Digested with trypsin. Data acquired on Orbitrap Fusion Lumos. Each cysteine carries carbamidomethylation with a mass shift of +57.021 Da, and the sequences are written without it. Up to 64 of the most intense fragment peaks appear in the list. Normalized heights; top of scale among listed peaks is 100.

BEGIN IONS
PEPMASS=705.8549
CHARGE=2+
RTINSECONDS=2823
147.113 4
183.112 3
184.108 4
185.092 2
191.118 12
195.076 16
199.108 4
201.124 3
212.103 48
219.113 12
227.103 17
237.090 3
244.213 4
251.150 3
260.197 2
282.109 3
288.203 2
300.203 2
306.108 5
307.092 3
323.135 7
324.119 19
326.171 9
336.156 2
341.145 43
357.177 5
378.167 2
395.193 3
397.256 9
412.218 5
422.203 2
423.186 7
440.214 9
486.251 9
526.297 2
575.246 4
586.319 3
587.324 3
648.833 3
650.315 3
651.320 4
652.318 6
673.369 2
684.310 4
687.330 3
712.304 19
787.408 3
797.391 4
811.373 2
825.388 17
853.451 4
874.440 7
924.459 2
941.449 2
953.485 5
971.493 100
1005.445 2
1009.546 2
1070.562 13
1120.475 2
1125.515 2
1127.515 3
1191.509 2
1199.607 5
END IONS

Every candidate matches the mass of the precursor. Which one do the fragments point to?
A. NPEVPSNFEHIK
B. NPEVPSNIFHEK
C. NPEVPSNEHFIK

NPEVPSNFEHIK (A). Matched b and y ion counts: 15 for A, 12 for B and 13 for C.

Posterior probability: 0.99
Explained peaks: 147.11 is y1, 260.20 is y2, 397.26 is y3, 526.30 is y4, 673.37 is y5, 787.41 is y6, 874.44 is y7, 971.49 is y8, 486.25 is y8++, 1070.56 is y9, 1199.61 is y10, 648.83 is y11++, 212.10 is b2, 341.15 is b3, 440.21 is b4, 953.49 is y8-H2O, 195.08 is b2-NH3, 323.14 is b3-H2O, 324.12 is b3-NH3, 422.20 is b4-H2O, 423.19 is b4-NH3, 184.11 is a2, 412.22 is a4, 185.09 is int(PS), 199.11 is int(PE-CO), 227.10 is int(PE), 251.15 is int(HI), 326.17 is int(PEV), 575.25 is int(PSNFE), 712.30 is int(PSNFEH)